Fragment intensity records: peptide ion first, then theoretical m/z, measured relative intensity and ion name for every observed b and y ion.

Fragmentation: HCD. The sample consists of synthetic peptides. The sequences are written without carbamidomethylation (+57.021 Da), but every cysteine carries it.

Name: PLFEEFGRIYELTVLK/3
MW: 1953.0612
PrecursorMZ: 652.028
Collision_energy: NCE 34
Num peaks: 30
147.1128 51 y1
211.1441 62 b2
260.1969 53 y2
358.2125 9 b3
359.2653 12 y3
460.3130 9 y4
487.2551 5 b4
488.7480 3 b8^2
545.2900 2 b9^2
573.3970 6 y5
596.3585 4 y10^2
616.2977 4 b5
626.8217 4 b10^2
669.8926 11 y11^2
691.3430 25 b11^2
702.4396 3 y6
734.4139 18 y12^2
747.8850 5 b12^2
798.4089 2 b13^2
798.9352 32 y13^2
865.5029 3 y7
872.4694 100 y14^2
929.0115 42 y15^2
976.4887 2 b8
978.5870 2 y8
1089.5728 3 b9
1191.7096 2 y10
1381.6787 3 b11
1595.8104 2 b13
1596.8632 2 y13

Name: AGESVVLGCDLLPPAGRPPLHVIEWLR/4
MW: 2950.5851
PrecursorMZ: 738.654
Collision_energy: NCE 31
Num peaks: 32
129.0659 2 b2
175.1190 1 y1
258.1085 3 b3
345.1405 2 b4
444.2089 4 b5
474.2823 1 y3
476.7718 1 y7^2
515.3000 1 y13^3
543.2773 3 b6
547.6509 4 y14^3
580.0019 25 y15^3
603.3250 1 y4
617.6966 1 y16^3
656.3614 2 b7
708.4172 1 y11^2
736.9279 1 y12^2
772.4464 2 y13^2
803.7790 1 y21^3
815.4774 1 y6
820.9728 15 y14^2
836.8018 1 y22^3
869.4992 100 y15^2
926.0413 9 y16^2
982.5833 2 y17^2
988.4404 2 b10
1040.0967 2 y18^2
1101.5245 2 b11
1120.1121 1 y19^2
1148.6228 3 y20^2
1205.1648 1 y21^2
1214.6085 1 b12
1259.7260 1 y10

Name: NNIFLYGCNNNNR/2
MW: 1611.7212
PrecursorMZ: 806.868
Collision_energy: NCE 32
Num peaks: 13
175.1190 9 y1
229.0931 100 b2
342.1772 62 b3
489.2456 14 b4
506.2067 5 y8^2
602.3297 3 b5
631.2906 5 y5
791.3213 5 y6
848.3428 71 y7
1011.4061 84 y8
1124.4901 50 y9
1271.5586 85 y10
1384.6427 5 y11

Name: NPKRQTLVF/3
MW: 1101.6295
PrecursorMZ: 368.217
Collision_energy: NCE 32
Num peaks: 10
166.0863 100 y1
212.1030 3 b2
248.6532 1 b4^2
265.1547 2 y2
419.7483 7 b7^2
469.2825 1 b8^2
496.2990 4 b4
624.3576 2 b5
725.4053 8 b6
838.4894 8 b7

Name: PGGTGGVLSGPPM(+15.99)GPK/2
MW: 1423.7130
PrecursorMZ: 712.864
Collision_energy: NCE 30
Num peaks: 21
147.1128 54 y1
155.0815 89 b2
212.1030 51 b3
244.1656 27 y2
301.1870 27 y3
313.1506 49 b4
370.1721 14 b5
427.1936 28 b6
526.2620 76 b7
528.2813 36 y11^2
635.8267 16 y14^2
639.3461 31 b8
642.3279 52 y6
699.3494 70 y7
726.3781 22 b9
783.3995 20 b10
786.3815 91 y8
899.4655 100 y9
998.5339 35 y10
1055.5554 77 y11
1112.5769 38 y12

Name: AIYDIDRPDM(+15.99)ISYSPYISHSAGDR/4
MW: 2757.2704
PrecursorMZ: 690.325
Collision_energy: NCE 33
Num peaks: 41
175.1190 27 y1
185.1284 67 b2
290.1459 1 y2
321.6513 20 y6^2
347.1674 8 y3
348.1918 4 b3
365.1674 22 y7^2
368.1807 4 y10^3
418.2045 16 y4
421.7094 16 y8^2
463.2187 10 b4
503.2411 11 y9^2
505.2365 47 y5
551.7675 96 y10^2
595.2834 41 y11^2
603.7766 4 b10^2
637.9562 2 y17^3
642.2954 39 y6
676.8151 10 y12^2
689.9899 6 y18^3
720.3311 12 y13^2
728.3323 17 y19^3
729.3275 100 y7
766.0269 15 y20^3
785.3663 4 b13^2
804.3693 17 y21^3
804.7108 24 b21^3
842.4115 39 y8
847.4308 4 b7
850.3909 2 y15^2
858.7237 24 y22^3
877.4087 2 b15^2
896.4184 2 y23^3
1005.4749 21 y9
1102.5276 67 y10
1189.5596 21 y11
1206.5459 5 b10
1206.5625 5 b21^2
1292.5867 2 b23^2
1352.6229 7 y12
1439.6550 6 y13

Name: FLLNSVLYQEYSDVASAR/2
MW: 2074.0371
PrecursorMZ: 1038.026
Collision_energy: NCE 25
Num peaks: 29
175.1190 6 y1
246.1561 5 y2
261.1598 20 b2
333.1881 15 y3
374.2438 9 b3
404.2252 19 y4
488.2867 8 b4
503.2936 9 y5
575.3188 10 b5
618.3206 9 y6
674.3872 19 b6
705.3526 21 y7
787.4713 10 b7
851.4076 6 y15^2
868.4159 27 y8
907.9496 8 y16^2
950.5346 5 b8
997.4585 39 y9
1078.5931 5 b9
1125.5171 58 y10
1207.6357 5 b10
1288.5804 100 y11
1370.6991 2 b11
1401.6644 100 y12
1500.7329 19 y13
1587.7649 19 y14
1701.8079 10 y15
1742.8635 2 b15
1814.8920 2 y16

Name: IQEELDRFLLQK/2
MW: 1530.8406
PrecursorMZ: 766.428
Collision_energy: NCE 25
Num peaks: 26
147.1128 47 y1
242.1499 67 b2
275.1714 66 y2
371.1925 15 b3
388.2554 50 y3
500.2351 13 b4
501.3395 12 y4
516.2615 9 b8^2
572.8035 25 b9^2
581.3350 17 y9^2
613.3192 8 b5
629.3455 21 b10^2
645.8563 25 y10^2
648.4079 11 y5
693.3748 46 b11^2
709.8856 45 y11^2
728.3461 40 b6
804.5090 70 y6
884.4472 15 b7
919.5359 11 y7
1031.5156 19 b8
1144.5997 69 b9
1161.6626 13 y9
1257.6837 100 b10
1290.7052 45 y10
1385.7423 52 b11

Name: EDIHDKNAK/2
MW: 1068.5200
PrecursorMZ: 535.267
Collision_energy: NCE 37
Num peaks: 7
147.1128 57 y1
245.0768 100 b2
248.1135 8 b4^2
358.1609 26 b3
712.3737 26 y6
825.4577 16 y7
940.4847 8 y8

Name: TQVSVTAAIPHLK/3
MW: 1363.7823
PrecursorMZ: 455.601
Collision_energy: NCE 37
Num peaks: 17
147.1128 5 y1
230.1135 50 b2
247.6579 6 y4^2
260.1969 14 y2
329.1819 11 b3
397.2558 24 y3
416.2140 7 b4
494.3085 100 y4
515.2824 2 b5
607.3926 8 y5
616.3301 2 b6
678.4297 13 y6
687.3672 1 b7
749.4669 12 y7
850.5145 8 y8
949.5829 1 y9
1036.6150 1 y10

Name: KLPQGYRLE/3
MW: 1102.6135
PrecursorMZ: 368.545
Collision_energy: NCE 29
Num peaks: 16
148.0604 15 y1
234.1525 4 b4^2
242.1863 39 b2
261.1445 7 y2
262.6632 1 b5^2
290.6581 3 y4^2
339.2391 19 b3
344.1949 1 b6^2
417.2456 47 y3
422.2454 2 b7^2
431.7245 5 y7^2
467.2976 1 b4
524.3191 2 b5
580.3090 37 y4
637.3304 100 y5
765.3890 4 y6

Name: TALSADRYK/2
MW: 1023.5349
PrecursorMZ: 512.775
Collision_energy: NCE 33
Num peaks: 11
147.1128 27 y1
173.0921 63 b2
286.1761 10 b3
370.1903 11 y6^2
426.7323 41 y7^2
462.2509 13 y8^2
466.2773 14 y3
581.3042 6 y4
652.3413 29 y5
739.3734 100 y6
852.4574 60 y7

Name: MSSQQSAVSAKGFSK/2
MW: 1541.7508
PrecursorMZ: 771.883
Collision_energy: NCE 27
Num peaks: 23
147.1128 6 y1
219.0798 21 b2
234.1448 24 y2
434.1704 16 b4
438.2347 34 y4
562.2289 13 b5
566.3297 20 y5
619.3304 12 y12^2
637.3668 19 y6
649.2610 5 b6
662.8464 75 y13^2
706.3624 46 y14^2
720.2981 9 b7
724.3988 66 y7
819.3665 11 b8
823.4672 45 y8
894.5043 48 y9
981.5364 100 y10
1109.5950 49 y11
1237.6536 6 y12
1309.6205 13 b13
1324.6855 9 y13
1411.7175 5 y14

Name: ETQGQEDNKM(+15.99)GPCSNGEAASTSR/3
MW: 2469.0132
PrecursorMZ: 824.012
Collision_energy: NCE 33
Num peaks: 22
175.1190 10 y1
231.0975 12 b2
262.1510 14 y2
363.1987 24 y3
450.2307 45 y4
521.2678 61 y5
570.2409 10 y11^2
592.3049 87 y6
618.7673 32 y12^2
721.3475 37 y7
778.3690 100 y8
784.8432 21 y15^2
841.8647 45 y16^2
892.4119 61 y9
899.3782 35 y17^2
963.8995 40 y18^2
979.4439 71 y10
1027.9287 16 y19^2
1056.4395 58 y20^2
1139.4746 21 y11
1236.5273 27 y12
1293.5488 64 y13